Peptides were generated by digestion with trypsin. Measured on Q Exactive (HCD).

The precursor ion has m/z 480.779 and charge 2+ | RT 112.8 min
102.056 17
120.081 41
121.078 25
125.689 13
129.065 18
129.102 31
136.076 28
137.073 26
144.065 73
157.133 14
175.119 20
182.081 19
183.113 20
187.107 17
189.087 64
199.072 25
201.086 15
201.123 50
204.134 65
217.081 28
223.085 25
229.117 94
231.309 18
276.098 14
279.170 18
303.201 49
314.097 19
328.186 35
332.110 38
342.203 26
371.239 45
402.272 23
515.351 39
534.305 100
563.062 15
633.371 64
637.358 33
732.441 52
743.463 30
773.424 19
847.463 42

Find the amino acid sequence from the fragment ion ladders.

The 2+ precursor ion, m/z 480.779, has neutral mass 959.543 Da.

y ladder as read from the C-terminus, with water plus a proton (19.018) as the base:
y1 175.119: +156.101 = R
y3 371.239: +196.120 = maybe P + V; order not shown
y4 534.305: +163.066 = Y
y5 633.371: +99.066 = V
y6 732.441: +99.070 = V
y7 847.463: +115.022 = D
Interval from the last y ion to the full peptide (MH+): 113.09 = L/I

b ions in order from the N-terminus, measured from a proton (1.007):
b2 229.117: +228.110 = maybe D + L/I, or E + V, or M + P; order not shown
b3 328.186: +99.069 = V

Sequence with mass gaps: LDVVY<196.120>R. Mass does not tell L from I, so L stands for either.

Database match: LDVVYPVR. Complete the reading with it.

196.120 Da is PV, whose residues add up to 196.121.
Peptide mass: 959.544 Da (calculated).

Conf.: 99%
Fragment annotation: 136.076 [imm(Y)]; 175.119 [y1]; 201.123 [a2]; 229.117 [b2]; 328.186 [b3]; 371.239 [y3]; 534.305 [y4]; 633.371 [y5]; 732.441 [y6]; 847.463 [y7]